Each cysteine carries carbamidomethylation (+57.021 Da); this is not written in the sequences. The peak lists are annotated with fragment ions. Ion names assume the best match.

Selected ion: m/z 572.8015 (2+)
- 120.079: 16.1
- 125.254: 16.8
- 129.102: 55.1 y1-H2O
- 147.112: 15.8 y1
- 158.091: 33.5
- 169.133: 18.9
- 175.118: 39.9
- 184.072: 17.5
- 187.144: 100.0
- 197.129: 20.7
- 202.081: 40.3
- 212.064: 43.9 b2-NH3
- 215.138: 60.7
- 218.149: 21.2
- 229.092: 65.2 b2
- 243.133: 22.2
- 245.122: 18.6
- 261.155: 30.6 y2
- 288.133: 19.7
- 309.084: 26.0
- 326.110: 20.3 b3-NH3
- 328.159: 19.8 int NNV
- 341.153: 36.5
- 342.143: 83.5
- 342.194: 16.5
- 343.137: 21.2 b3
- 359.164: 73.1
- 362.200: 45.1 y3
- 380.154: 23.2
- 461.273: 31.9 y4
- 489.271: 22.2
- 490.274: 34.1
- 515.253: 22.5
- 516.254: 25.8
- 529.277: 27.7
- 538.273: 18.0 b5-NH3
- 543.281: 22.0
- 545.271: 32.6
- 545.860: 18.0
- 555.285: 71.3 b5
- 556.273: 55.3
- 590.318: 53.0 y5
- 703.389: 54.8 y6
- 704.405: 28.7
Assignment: NNNVIEVTNK (confidence 0.99)
Formula: C47H81N15O18
Calculated mass: 1143.5884 Da
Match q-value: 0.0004
Residues the ladder does not order: none

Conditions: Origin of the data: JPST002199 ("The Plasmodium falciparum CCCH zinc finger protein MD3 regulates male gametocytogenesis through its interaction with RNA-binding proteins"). The proteins had been digested by trypsin. Fragmentation by HCD.